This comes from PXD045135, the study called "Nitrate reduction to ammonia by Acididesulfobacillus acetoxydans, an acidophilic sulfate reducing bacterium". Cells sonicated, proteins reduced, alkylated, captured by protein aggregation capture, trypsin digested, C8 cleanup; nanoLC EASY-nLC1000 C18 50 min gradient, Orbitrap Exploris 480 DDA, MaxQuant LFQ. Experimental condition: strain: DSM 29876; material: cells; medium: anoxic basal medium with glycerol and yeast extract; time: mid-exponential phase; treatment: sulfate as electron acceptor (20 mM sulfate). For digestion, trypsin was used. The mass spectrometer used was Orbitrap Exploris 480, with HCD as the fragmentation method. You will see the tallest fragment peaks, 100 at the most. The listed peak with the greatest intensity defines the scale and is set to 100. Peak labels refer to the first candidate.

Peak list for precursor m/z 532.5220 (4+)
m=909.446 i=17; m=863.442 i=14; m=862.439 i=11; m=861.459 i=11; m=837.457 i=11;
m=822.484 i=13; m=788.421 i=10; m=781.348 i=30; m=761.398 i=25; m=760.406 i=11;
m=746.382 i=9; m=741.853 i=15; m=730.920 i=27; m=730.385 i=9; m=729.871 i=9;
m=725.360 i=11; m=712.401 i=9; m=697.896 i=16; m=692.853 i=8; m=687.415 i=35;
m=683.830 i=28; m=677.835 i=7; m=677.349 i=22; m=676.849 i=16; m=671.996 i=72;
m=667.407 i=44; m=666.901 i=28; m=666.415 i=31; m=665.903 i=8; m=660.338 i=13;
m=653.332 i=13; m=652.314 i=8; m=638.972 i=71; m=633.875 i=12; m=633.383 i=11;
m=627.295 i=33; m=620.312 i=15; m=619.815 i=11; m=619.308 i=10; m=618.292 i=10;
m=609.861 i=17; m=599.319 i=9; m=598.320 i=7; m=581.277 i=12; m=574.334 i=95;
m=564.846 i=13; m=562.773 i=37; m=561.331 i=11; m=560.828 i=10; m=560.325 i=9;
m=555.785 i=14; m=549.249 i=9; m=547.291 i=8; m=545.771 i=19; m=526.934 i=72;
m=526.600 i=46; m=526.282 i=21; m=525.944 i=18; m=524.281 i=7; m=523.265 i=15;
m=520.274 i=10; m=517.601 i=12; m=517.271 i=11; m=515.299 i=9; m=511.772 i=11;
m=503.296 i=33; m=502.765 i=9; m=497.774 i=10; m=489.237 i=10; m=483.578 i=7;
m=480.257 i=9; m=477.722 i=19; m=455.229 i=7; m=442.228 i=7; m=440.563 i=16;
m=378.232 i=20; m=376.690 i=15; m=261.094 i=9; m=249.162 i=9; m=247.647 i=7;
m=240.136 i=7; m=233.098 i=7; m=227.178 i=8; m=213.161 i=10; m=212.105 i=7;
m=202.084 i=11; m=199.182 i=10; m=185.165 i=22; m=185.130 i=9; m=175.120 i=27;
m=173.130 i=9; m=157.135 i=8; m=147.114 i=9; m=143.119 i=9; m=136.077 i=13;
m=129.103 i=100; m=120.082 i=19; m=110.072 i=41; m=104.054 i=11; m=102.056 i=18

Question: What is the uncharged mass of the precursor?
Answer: The value is 2126.059 Da, the product of (m/z − 1.00728) and 4.

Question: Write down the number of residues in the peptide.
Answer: A total of 17 residues.

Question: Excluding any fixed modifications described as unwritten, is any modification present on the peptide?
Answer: None.

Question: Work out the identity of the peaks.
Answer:
imm(E): 102.056
imm(Y): 136.077
y_1: 175.120
a_2: 185.165
b_2: 213.161
y_3^2+: 247.647
y_5^2+: 376.690
y_7^2+: 477.722
y_9^2+: 562.773
y_10-18^2+: 618.292
y_10^2+: 627.295
y_15^3+: 638.972
y_16^3+: 671.996
b_6: 761.398

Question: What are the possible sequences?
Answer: IVNRYDIEGISDEEYRR [confident]

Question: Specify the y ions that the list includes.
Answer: y1, y3, y5, y7, y9, y10, y15 and y16.

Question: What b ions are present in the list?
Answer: b2 and b6.

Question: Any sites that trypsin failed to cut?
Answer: The enzyme failed to cut after R4 and R16, giving a count of 2.

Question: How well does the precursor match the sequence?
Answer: Calculated m/z 532.5171 implies an error of +9.2 ppm.